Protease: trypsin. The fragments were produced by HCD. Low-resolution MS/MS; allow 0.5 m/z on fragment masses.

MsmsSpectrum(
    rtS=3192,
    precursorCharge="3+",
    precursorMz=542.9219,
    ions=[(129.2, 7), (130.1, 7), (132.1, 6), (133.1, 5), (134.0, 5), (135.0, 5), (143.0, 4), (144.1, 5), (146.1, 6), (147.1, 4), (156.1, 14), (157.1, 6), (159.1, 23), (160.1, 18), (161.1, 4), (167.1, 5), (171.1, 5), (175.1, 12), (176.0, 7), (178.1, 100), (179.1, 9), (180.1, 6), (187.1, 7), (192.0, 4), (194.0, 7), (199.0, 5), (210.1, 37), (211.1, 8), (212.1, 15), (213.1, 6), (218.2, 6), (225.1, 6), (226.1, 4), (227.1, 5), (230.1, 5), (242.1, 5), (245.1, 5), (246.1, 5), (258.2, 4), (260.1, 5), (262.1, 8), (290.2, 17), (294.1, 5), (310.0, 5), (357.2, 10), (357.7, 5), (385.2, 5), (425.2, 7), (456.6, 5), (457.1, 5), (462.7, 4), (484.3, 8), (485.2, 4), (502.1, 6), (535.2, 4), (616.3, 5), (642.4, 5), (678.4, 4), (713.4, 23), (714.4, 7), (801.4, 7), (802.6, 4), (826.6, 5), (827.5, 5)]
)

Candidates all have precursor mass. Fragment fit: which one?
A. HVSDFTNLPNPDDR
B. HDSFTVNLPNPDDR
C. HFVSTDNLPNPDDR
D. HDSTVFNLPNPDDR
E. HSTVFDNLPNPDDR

E.

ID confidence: 0.99
Ions assigned: y1 (175.1) | b2 (225.1) | y2 (290.2) | y6++ (357.2) | b4 (425.2) | y4-H2O (484.3) | y5 (616.3) | y6 (713.4) | y6 13C (714.4) | b7 (801.4)